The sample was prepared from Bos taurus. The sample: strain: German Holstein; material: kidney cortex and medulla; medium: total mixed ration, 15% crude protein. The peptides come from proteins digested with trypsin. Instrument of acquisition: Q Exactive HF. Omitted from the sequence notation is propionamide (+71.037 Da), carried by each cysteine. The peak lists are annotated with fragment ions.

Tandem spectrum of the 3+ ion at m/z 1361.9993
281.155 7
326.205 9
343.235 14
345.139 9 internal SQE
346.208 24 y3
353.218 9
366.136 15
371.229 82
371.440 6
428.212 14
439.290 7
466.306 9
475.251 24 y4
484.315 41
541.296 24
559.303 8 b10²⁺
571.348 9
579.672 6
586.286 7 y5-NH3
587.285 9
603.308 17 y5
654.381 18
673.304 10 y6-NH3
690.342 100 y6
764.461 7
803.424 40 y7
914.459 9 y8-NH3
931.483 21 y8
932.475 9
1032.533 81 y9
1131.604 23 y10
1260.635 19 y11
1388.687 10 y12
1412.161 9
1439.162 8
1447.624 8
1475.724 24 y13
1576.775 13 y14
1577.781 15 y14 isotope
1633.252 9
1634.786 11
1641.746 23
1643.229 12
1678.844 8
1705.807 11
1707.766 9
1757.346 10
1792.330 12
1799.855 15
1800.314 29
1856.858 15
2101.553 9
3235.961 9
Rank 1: VLISTKPGCFIAGADLNM[Oxidation]LNSCTTSQEVTQISQEAQK
How sure: 80%
Lower-ranked matches: VLISTKP[Oxidation]GCFIAGADLNMLNSCTTSQEVTQISQEAQK, probability 10%
Measured neutral mass: 4082.976 Da